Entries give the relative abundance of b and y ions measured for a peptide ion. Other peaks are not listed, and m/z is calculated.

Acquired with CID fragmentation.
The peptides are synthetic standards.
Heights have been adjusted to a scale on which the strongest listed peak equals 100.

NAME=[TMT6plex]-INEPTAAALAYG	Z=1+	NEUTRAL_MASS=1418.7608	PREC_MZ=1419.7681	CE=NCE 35
Ion m/z & relative abundance [%] & Ion \\
457.297 & 4 & b2 \\
586.340 & 23 & b3 \\
683.393 & 2 & b4 \\
784.440 & 8 & b5 \\
834.436 & 2 & y9 \\
855.477 & 24 & b6 \\
926.514 & 43 & b7 \\
997.552 & 60 & b8 \\
1110.636 & 79 & b9 \\
1181.673 & 100 & b10 \\
1344.736 & 67 & b11 \\
END

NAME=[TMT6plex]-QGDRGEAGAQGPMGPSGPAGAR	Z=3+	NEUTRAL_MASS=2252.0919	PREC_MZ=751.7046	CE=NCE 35
Ion m/z & relative abundance [%] & Ion \\
246.156 & 6 & y2 \\
303.178 & 6 & y3 \\
308.164 & 1 & y7++ \\
343.693 & 6 & b4++ \\
356.690 & 7 & y8++ \\
358.229 & 10 & b1 \\
372.204 & 3 & b5++ \\
374.215 & 4 & y4 \\
385.201 & 6 & y9++ \\
415.250 & 4 & b2 \\
436.725 & 31 & b6++ \\
450.721 & 1 & y10++ \\
471.267 & 15 & y5 \\
472.243 & 12 & b7++ \\
499.248 & 18 & y11++ \\
500.754 & 15 & b8++ \\
528.289 & 32 & y6 \\
530.277 & 53 & b3 \\
536.273 & 24 & b9++ \\
591.788 & 13 & y13++ \\
600.302 & 74 & b10++ \\
615.321 & 29 & y7 \\
627.306 & 13 & y14++ \\
628.813 & 78 & b11++ \\
655.817 & 6 & y15++ \\
677.339 & 40 & b12++ \\
686.378 & 9 & b4 \\
691.336 & 13 & y16++ \\
712.374 & 100 & y8 \\
743.400 & 28 & b5 \\
769.395 & 78 & y9 \\
771.370 & 51 & b14++ \\
784.368 & 3 & y18++ \\
819.896 & 6 & b15++ \\
862.418 & 96 & y19++ \\
863.412 & 31 & b16++ \\
872.442 & 7 & b6 \\
891.923 & 26 & b17++ \\
900.436 & 22 & y10 \\
919.932 & 7 & y20++ \\
940.450 & 7 & b18++ \\
943.479 & 7 & b7 \\
948.443 & 41 & y21++ \\
975.968 & 24 & b19++ \\
997.488 & 50 & y11 \\
1000.501 & 6 & b8 \\
1004.479 & 38 & b20++ \\
1039.997 & 38 & b21++ \\
1054.510 & 50 & y12 \\
1071.538 & 18 & b9 \\
1182.568 & 13 & y13 \\
1199.597 & 15 & b10 \\
1253.606 & 1 & y14 \\
1256.618 & 16 & b11 \\
1310.627 & 9 & y15 \\
1381.664 & 13 & y16 \\
1484.711 & 4 & b13 \\
1541.733 & 3 & b14 \\
1567.728 & 6 & y18 \\
END

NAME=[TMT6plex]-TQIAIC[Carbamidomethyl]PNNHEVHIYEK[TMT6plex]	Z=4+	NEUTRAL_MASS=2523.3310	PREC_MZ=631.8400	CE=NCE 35
Ion m/z & relative abundance [%] & Ion \\
376.276 & 11 & y1 \\
391.237 & 2 & y4++ \\
459.276 & 10 & b2 \\
459.766 & 4 & y5++ \\
504.598 & 3 & y10+++ \\
505.318 & 17 & y2 \\
509.300 & 6 & y6++ \\
536.949 & 23 & y11+++ \\
572.361 & 20 & b3 \\
573.821 & 8 & y7++ \\
581.965 & 35 & b13+++ \\
590.293 & 21 & y12+++ \\
619.659 & 12 & b14+++ \\
642.351 & 5 & y8++ \\
643.398 & 31 & b4 \\
651.667 & 1 & y14+++ \\
668.382 & 36 & y3 \\
674.014 & 9 & b15+++ \\
689.859 & 2 & b10++ \\
699.372 & 6 & y9++ \\
717.028 & 8 & b16+++ \\
754.380 & 15 & b11++ \\
756.482 & 35 & b5 \\
781.466 & 7 & y4 \\
803.914 & 24 & b12++ \\
804.920 & 100 & y11++ \\
872.444 & 27 & b13++ \\
884.936 & 20 & y12++ \\
916.512 & 11 & b6 \\
918.525 & 5 & y5 \\
928.986 & 2 & b14++ \\
941.478 & 11 & y13++ \\
1017.593 & 2 & y6 \\
END

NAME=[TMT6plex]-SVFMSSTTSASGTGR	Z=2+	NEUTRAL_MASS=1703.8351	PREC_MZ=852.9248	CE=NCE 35
Ion m/z & relative abundance [%] & Ion \\
317.202 & 28 & b1 \\
318.159 & 3 & y7++ \\
333.188 & 2 & y3 \\
390.210 & 6 & y4 \\
416.271 & 43 & b2 \\
477.242 & 10 & y5 \\
506.239 & 3 & y11++ \\
548.279 & 11 & y6 \\
563.339 & 57 & b3 \\
635.311 & 15 & y7 \\
645.293 & 3 & y13++ \\
694.380 & 80 & b4 \\
736.358 & 16 & y8 \\
781.412 & 34 & b5 \\
837.406 & 51 & y9 \\
868.444 & 12 & b6 \\
924.438 & 32 & y10 \\
969.491 & 18 & b7 \\
1011.470 & 76 & y11 \\
1070.539 & 13 & b8 \\
1142.511 & 74 & y12 \\
1157.571 & 9 & b9 \\
1228.608 & 10 & b10 \\
1289.579 & 100 & y13 \\
1315.640 & 13 & b11 \\
1372.662 & 5 & b12 \\
1388.647 & 37 & y14 \\
1473.709 & 6 & b13 \\
1530.731 & 14 & b14 \\
END

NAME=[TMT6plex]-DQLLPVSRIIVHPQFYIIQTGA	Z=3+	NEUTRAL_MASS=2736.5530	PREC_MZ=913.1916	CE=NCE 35
Ion m/z & relative abundance [%] & Ion \\
345.197 & 2 & b1 \\
376.183 & 1 & y4 \\
473.256 & 1 & b2 \\
489.267 & 1 & y5 \\
586.340 & 2 & b3 \\
602.351 & 1 & y6 \\
626.385 & 4 & b9++ \\
682.927 & 14 & b10++ \\
699.424 & 4 & b4 \\
732.461 & 22 & b11++ \\
765.414 & 2 & y7 \\
800.990 & 100 & b12++ \\
849.517 & 6 & b13++ \\
878.499 & 13 & y15++ \\
895.545 & 2 & b6 \\
913.546 & 1 & b14++ \\
987.080 & 15 & b15++ \\
1068.612 & 24 & b16++ \\
1125.154 & 46 & b17++ \\
1137.594 & 11 & y10 \\
1138.678 & 6 & b8 \\
1181.696 & 46 & b18++ \\
1245.725 & 13 & b19++ \\
1274.653 & 4 & y11 \\
1364.846 & 1 & b10 \\
1373.721 & 1 & y12 \\
1463.915 & 5 & b11 \\
1600.974 & 4 & b12 \\
END

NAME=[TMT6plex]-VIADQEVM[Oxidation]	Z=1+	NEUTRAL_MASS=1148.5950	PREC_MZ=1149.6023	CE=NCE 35
Ion m/z & relative abundance [%] & Ion \\
329.239 & 3 & b1 \\
442.323 & 10 & b2 \\
513.360 & 9 & b3 \\
628.387 & 65 & b4 \\
756.445 & 18 & b5 \\
821.371 & 3 & y7 \\
885.488 & 72 & b6 \\
984.556 & 100 & b7 \\
END

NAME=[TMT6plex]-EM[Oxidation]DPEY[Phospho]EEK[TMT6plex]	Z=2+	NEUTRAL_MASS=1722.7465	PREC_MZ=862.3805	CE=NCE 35
Ion m/z & relative abundance [%] & Ion \\
359.213 & 6 & b1 \\
376.276 & 7 & y1 \\
505.318 & 5 & y2 \\
506.248 & 4 & b2 \\
621.275 & 61 & b3 \\
634.361 & 2 & y3 \\
847.370 & 4 & b5 \\
877.391 & 5 & y4 \\
1006.433 & 3 & y5 \\
1103.486 & 100 & y6 \\
1218.513 & 4 & y7 \\
1219.443 & 5 & b7 \\
1348.485 & 4 & b8 \\
1365.548 & 2 & y8 \\
END

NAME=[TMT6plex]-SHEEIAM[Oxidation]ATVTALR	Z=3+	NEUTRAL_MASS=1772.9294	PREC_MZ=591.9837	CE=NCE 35
Ion m/z & relative abundance [%] & Ion \\
175.119 & 4 & y1 \\
227.634 & 1 & b2++ \\
230.648 & 5 & y4++ \\
288.203 & 4 & y2 \\
292.156 & 7 & b3++ \\
330.706 & 1 & y6++ \\
356.677 & 34 & b4++ \\
359.240 & 10 & y3 \\
413.219 & 40 & b5++ \\
439.742 & 10 & y8++ \\
448.737 & 65 & b6++ \\
454.261 & 12 & b2 \\
460.288 & 35 & y4 \\
475.260 & 13 & y9++ \\
522.255 & 100 & b7++ \\
531.802 & 7 & y10++ \\
557.774 & 61 & b8++ \\
559.356 & 47 & y5 \\
608.297 & 21 & b9++ \\
657.832 & 3 & b10++ \\
660.404 & 46 & y6 \\
660.845 & 19 & y12++ \\
708.356 & 8 & b11++ \\
712.346 & 19 & b4 \\
729.375 & 3 & y13++ \\
731.441 & 37 & y7 \\
743.874 & 7 & b12++ \\
800.416 & 15 & b13++ \\
825.430 & 18 & b5 \\
878.476 & 25 & y8 \\
896.468 & 14 & b6 \\
949.514 & 17 & y9 \\
1043.503 & 1 & b7 \\
1062.598 & 3 & y10 \\
END

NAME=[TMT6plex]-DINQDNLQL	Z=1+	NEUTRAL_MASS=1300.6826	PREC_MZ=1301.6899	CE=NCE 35
Ion m/z & relative abundance [%] & Ion \\
458.281 & 5 & b2 \\
572.324 & 10 & b3 \\
700.383 & 13 & b4 \\
815.410 & 77 & b5 \\
844.416 & 9 & y7 \\
929.453 & 40 & b6 \\
957.500 & 1 & y8 \\
1042.537 & 63 & b7 \\
1170.595 & 100 & b8 \\
END

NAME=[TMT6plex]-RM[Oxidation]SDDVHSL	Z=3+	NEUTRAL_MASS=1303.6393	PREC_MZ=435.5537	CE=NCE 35
Ion m/z & relative abundance [%] & Ion \\
219.134 & 20 & y2 \\
356.193 & 4 & y3 \\
368.186 & 10 & b4++ \\
386.271 & 20 & b1 \\
425.700 & 64 & b5++ \\
455.261 & 16 & y4 \\
475.234 & 26 & b6++ \\
543.764 & 100 & b7++ \\
570.288 & 4 & y5 \\
587.280 & 10 & b8++ \\
END

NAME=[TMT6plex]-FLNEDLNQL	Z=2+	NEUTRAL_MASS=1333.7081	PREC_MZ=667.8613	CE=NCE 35
Ion m/z & relative abundance [%] & Ion \\
260.160 & 2 & y2 \\
374.203 & 4 & y3 \\
487.287 & 2 & y4 \\
490.323 & 3 & b2 \\
602.314 & 100 & y5 \\
604.366 & 5 & b3 \\
733.408 & 4 & b4 \\
848.435 & 7 & b5 \\
961.519 & 19 & b6 \\
1075.562 & 8 & b7 \\
END